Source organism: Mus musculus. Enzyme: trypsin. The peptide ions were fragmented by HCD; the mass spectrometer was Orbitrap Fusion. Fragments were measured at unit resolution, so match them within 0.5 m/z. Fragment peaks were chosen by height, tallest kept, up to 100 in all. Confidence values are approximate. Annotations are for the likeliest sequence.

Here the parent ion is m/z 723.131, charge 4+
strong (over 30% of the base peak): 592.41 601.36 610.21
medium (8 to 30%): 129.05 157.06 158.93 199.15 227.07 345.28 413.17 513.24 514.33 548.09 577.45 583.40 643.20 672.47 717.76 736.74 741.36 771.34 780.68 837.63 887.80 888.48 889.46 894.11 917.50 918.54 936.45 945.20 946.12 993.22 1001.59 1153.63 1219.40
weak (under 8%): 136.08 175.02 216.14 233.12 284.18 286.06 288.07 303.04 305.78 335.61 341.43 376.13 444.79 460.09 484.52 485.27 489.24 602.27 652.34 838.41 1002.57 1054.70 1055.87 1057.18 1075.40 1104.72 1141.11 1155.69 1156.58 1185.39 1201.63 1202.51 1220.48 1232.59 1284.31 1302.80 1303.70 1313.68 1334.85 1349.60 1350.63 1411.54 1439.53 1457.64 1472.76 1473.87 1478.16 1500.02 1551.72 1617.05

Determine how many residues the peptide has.
27 amino acid residues.

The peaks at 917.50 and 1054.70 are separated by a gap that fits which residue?
The step is 137.20; histidine (H) has residue mass 137.06 and matches it.

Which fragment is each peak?
157.06 y1-H2O | 175.02 y1 | 216.14 a2 | 227.07 b2-NH3 | 284.18 b3-NH3 | 286.06 y3-NH3 | 303.04 y3 | 305.78 b6++ | 444.79 b8++ | 485.27 a5 | 513.24 b5 | 592.41 y17+++ or b6-H2O | 610.21 b6 | 736.74 y14++ or b21-H2O+++ | 741.36 b7 | 780.68 y15++ | 837.63 y16++ | 887.80 y17++ | 888.48 b8 | 889.46 b8 13C | 917.50 y9 | 936.45 y18-NH3++ or y18-H2O++ | 945.20 y18++ | 1001.59 b9 or y19++ | 1054.70 y10 | 1104.72 b21-H2O++ | 1155.69 y11 | 1156.58 y11 13C | 1472.76 y14 | 1473.87 y14 13C

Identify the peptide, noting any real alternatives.
KDGLVPMFINTNSGLFTHPGVFTLGAR (99%)

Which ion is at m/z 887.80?
Assignment for m/z 887.80: y17++, i.e. the last 17 residues (TNSGLFTHPGVFTLGAR), charge 2+.

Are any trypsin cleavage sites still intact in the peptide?
n = 1; after K1.

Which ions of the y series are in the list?
y1, y3, y9, y10, y11, y14, y15, y16, y17 and y18.

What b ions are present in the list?
b5, b6, b7 and b8.